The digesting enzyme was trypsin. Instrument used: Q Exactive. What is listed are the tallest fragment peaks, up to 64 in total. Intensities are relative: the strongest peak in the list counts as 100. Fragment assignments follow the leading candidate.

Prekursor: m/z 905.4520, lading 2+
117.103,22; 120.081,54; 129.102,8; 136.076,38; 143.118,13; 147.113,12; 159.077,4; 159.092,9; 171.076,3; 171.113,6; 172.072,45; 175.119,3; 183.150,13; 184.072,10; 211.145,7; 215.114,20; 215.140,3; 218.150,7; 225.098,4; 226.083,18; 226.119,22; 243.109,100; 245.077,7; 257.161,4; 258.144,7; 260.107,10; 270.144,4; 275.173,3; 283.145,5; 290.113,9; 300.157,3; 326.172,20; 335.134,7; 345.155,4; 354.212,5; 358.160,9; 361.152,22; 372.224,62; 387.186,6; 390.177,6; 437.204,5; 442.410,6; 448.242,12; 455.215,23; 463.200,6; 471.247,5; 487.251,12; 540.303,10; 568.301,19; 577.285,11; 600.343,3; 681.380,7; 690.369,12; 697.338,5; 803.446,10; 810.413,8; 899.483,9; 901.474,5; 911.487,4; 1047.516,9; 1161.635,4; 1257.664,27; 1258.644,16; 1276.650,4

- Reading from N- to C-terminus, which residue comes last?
  K = lysine.

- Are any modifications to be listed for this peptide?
  None to report.

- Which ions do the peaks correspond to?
  - 147.11: y1
- 218.15: y2
- 448.24: y4
- 577.29: y5
- 690.37: y6
- 803.45: y7
- 1047.52: y9
- 1257.66: y11
- 172.07: b2
- 243.11: b3
- 390.18: b4
- 129.10: y1-H2O
- 225.10: b3-H2O
- 226.08: b3-NH3
- 215.11: a3
- 183.15: internal PL-CO
- 211.15: internal PL
- 245.08: internal DE
- 326.17: internal PLD
- 358.16: internal LDE
- 455.22: internal PLDE
- 471.25: internal LDEL
- 568.30: internal PLDEL
- 681.38: internal PLDELL
- 120.08: immonium F
- 136.08: immonium Y

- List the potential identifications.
  NGAFYPLDELLETEAK
Estimated probability: 99%
Lower-ranked matches: none

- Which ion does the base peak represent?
  The m/z 243.109 peak is b3, meaning the first 3 residues (NGA), charge 1+.

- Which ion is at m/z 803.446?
  The ion y7 gives the peak at m/z 803.446; it corresponds to the last 7 residues (LLETEAK), charge 1+.

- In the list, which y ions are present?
  y1, y2, y4, y5, y6, y7, y9 and y11.

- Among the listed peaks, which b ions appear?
  b2, b3 and b4.